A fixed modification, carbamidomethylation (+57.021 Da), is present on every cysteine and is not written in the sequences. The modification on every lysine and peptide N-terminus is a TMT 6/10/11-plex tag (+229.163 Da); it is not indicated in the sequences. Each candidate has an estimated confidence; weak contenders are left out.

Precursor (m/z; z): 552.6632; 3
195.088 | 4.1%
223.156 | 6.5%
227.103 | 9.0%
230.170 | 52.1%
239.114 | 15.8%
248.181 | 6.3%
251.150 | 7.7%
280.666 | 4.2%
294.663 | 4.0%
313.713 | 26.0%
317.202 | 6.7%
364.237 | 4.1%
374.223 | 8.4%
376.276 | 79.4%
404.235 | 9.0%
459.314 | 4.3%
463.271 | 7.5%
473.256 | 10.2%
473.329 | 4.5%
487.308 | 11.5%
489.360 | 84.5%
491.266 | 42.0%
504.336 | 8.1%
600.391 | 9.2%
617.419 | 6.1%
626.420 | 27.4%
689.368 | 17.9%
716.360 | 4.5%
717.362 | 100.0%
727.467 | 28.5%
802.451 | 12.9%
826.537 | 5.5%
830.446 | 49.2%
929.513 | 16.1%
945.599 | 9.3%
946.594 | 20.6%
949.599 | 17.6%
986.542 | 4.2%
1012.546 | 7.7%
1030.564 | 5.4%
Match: SSSPELVTHLK
How sure: confident, 99%
Competing matches: none in contention
Formula: C68[13C]8H128N16[15N]2O22 | Error: +1.1 ppm | Backbone bonds with an ion: 9 of 10 | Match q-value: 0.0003 | Source protein: Rho GTPase-activating protein 1 (ARHGAP1, Q07960) | Precursor neutral mass: 1654.968 Da
Peak annotations:
* 223.156 = internal HL-CO
* 227.103 = internal PE
* 230.170 = tag ion
* 239.114 = internal TH
* 251.150 = internal HL
* 313.713 = y3²⁺
* 317.202 = b1
* 364.237 = y4²⁺
* 376.276 = y1
* 404.235 = b2
* 463.271 = a3
* 473.256 = b3-H2O
* 489.360 = y2
* 491.266 = b3
* 626.420 = y3
* 689.368 = a5
* 717.362 = b5
* 727.467 = y4
* 802.451 = a6
* 826.537 = y5
* 830.446 = b6
* 929.513 = b7
* 1012.546 = b8-H2O
* 1030.564 = b8

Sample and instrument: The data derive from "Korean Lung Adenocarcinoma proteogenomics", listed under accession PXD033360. Organism(s): Homo sapiens. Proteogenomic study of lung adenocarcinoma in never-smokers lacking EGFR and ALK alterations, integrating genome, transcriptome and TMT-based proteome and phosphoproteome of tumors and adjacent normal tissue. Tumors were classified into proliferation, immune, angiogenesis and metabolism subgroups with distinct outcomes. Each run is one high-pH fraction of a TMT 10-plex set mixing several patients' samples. The protease here was trypsin. Fragmentation: HCD; instrument: Q Exactive.